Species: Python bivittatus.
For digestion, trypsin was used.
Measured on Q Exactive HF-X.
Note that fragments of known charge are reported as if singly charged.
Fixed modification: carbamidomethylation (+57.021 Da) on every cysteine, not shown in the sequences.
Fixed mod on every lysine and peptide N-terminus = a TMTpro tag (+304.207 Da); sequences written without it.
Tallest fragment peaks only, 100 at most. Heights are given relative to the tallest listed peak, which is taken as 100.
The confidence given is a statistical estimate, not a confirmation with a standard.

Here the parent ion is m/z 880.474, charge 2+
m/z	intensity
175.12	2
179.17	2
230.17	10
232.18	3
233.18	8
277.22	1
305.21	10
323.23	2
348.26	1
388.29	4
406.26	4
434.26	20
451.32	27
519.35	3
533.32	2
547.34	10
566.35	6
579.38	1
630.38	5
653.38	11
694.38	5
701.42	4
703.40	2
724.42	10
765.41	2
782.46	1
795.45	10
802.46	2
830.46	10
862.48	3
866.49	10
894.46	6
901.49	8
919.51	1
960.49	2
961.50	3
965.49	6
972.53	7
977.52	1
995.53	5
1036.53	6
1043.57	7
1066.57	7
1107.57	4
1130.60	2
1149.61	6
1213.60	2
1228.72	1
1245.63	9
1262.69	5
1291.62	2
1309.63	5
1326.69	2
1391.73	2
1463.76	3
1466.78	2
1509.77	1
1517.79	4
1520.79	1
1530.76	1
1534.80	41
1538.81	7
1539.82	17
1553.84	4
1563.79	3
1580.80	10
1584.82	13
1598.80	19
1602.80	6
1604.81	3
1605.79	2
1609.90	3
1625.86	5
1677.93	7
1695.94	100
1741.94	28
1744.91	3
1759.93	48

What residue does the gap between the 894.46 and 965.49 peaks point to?
The interval measures 71.03 and matches alanine (A), residue mass 71.04.

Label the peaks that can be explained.
y1 +K = 451.32; y2 +D = 566.35; y3 +S = 653.38; y4 +A = 724.42; y5 +A = 795.45; y6 +A = 866.49; y7 +E = 995.53; y8 +A = 1066.57; y9 +M(ox) = 1213.60; y10 +L = 1326.69; b1 +E = 434.26; b2 +L = 547.34; b3 +M(ox) = 694.38; b4 +A = 765.41; b5 +E = 894.46; b6 +A = 965.49; b7 +A = 1036.53; b8 +A = 1107.57; b10 +SD = 1309.63; y7-H2O = 977.52; y9-CH4SO = 1149.61; y10-CH4SO = 1262.69; b3-CH4SO = 630.38; b4-CH4SO = 701.42; b5-CH4SO = 830.46; b6-CH4SO = 901.49; b7-CH4SO = 972.53; b8-CH4SO = 1043.57; b9-CH4SO = 1130.60; b10-CH4SO = 1245.63; b10-H2O = 1291.62; a1 = 406.26; a2 = 519.35; precursor = 1759.93; tag ion = 305.21

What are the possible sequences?
ELM(ox)AEAAASDK - near certain